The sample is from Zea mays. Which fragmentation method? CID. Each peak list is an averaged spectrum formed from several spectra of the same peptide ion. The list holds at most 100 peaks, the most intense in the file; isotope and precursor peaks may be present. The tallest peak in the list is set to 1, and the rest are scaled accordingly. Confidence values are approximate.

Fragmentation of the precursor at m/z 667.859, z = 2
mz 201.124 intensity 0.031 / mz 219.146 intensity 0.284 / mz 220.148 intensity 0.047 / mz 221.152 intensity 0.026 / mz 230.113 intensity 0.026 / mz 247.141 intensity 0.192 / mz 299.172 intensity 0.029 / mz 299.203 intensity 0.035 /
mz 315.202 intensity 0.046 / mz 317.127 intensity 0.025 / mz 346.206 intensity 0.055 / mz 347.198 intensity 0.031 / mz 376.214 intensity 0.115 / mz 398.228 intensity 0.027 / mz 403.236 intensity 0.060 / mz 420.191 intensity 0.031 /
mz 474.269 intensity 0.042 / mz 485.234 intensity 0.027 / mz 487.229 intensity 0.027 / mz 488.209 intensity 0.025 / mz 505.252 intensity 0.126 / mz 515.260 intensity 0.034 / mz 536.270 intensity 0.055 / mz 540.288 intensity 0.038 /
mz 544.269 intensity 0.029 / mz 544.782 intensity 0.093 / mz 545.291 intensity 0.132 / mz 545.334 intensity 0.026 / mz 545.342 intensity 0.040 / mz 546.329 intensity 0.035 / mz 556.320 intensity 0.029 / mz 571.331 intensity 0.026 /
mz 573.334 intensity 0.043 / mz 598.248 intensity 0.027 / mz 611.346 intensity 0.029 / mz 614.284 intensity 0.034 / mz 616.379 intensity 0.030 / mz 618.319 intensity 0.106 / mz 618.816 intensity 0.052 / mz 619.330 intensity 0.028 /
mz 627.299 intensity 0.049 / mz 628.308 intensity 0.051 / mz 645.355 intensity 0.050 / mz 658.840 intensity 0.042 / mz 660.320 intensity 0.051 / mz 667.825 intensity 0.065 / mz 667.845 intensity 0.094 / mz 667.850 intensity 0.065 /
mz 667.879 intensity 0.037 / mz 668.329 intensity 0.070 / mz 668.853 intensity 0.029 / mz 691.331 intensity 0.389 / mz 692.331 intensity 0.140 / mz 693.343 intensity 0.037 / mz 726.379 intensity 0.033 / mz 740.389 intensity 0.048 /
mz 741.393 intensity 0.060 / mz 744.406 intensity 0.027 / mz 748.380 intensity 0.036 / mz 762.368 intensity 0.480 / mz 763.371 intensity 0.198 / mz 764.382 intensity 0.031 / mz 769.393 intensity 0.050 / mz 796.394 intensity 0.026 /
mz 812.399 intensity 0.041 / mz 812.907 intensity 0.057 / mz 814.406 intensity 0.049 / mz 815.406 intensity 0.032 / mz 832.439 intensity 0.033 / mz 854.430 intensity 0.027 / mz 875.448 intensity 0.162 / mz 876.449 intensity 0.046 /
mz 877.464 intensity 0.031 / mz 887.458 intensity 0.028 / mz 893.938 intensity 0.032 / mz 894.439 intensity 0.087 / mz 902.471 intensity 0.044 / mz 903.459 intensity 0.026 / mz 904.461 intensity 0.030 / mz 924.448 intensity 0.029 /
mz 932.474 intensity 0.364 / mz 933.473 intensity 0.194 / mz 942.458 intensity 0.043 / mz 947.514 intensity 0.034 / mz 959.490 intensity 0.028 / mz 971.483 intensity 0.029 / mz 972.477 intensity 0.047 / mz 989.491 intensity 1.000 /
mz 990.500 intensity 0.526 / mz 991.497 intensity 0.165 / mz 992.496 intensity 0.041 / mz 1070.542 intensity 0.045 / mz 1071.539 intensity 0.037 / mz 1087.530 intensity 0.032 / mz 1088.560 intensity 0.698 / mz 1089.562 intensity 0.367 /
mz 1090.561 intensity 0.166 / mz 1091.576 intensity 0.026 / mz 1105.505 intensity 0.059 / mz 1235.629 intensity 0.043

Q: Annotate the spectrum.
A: 219.146 = a2, 220.148 = a2 13C, 230.113 = int TQ, 247.141 = b2, 299.172 = int GGLA, 346.206 = b3, 376.214 = y3, 488.209 = int AWET, 505.252 = y4, 536.270 = y10-NH3(2+), 544.782 = y10(2+), 545.334 = a6, 573.334 = b6, 618.319 = y11(2+), 618.816 = y11(2+) 13C, 658.840 = prec-H2O(2+), 667.850 = prec(2+), 691.331 = y5, 692.331 = y5 13C, 693.343 = y5 13C2, 762.368 = y6, 763.371 = y6 13C, 764.382 = y6 13C2, 875.448 = y7, 876.449 = y7 13C, 877.464 = y7 13C2, 932.474 = y8, 933.473 = y8 13C, 959.490 = b9, 971.483 = y9-H2O, 972.477 = y9-NH3, 989.491 = y9, 990.500 = y9 13C, 991.497 = y9 13C2, 992.496 = y9 13C3, 1070.542 = y10-H2O, 1071.539 = y10-H2O 13C, 1088.560 = y10, 1089.562 = y10 13C, 1090.561 = y10 13C2, 1091.576 = y10 13C3, 1235.629 = y11

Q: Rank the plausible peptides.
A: VFVGGLAWETQK 99%

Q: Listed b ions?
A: b2, b3, b6 and b9.